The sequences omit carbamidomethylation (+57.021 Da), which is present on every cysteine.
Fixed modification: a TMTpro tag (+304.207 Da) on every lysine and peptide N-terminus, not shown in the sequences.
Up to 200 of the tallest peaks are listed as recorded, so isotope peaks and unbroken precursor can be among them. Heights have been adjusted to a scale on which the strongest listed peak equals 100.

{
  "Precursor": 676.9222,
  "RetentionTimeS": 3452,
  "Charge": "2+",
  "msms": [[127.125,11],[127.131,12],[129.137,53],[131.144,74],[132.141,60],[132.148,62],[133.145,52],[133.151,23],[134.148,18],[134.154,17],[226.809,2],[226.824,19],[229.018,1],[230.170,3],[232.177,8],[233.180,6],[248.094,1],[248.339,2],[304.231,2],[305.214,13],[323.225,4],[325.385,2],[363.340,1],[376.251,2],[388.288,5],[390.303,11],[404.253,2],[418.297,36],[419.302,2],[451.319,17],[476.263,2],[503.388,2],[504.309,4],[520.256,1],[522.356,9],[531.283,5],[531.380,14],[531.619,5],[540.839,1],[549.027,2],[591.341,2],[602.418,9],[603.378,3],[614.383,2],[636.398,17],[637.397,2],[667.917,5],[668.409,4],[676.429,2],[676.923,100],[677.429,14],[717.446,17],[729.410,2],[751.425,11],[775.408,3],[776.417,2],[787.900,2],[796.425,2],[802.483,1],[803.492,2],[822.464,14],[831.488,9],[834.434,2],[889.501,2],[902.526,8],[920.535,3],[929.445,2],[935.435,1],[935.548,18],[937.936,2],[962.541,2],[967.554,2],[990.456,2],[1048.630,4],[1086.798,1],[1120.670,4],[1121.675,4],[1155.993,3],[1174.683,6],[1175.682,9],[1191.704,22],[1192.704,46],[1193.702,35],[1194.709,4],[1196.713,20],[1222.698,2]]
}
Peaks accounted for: precursor++ = 676.923; tag reporter = 131.144; tag reporter = 132.148; tag reporter = 132.141; tag reporter = 129.137; tag reporter = 133.145; b(1) = 418.297; tag reporter = 133.151; tag reporter = 134.148; y(6) = 935.548; y(3) = 636.398; b(4) = 717.446; y(1) = 451.319; tag reporter = 134.154; b(2) = 531.380; y(5) = 822.464; precursor++ iso1 = 677.429; whole tag = 305.214; tag reporter = 127.131; y(4) = 751.425; a(1) = 390.303; tag reporter = 127.125; y(2) = 522.356; b(5) = 831.488; b(3) = 602.418; b(6) = 902.526; precursor-H2O++ = 667.917; precursor-NH3++ = 668.409; b(1) iso1 = 419.302; y(3) iso1 = 637.397; a(2) = 503.388; a(5) = 803.492
Putative peptide: LLADNAK
P(correct): 99%
Mods: only the fixed ones
Molecular formula: C48[13C]14H107N11[15N]4O17
Calculated mass: 1351.8320 Da
Mass error: -1.6 ppm
Cleavages seen: 6 of 6
Residues whose order the peaks leave open: none

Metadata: Digest: trypsin. Analysis was carried out on Orbitrap Fusion Lumos.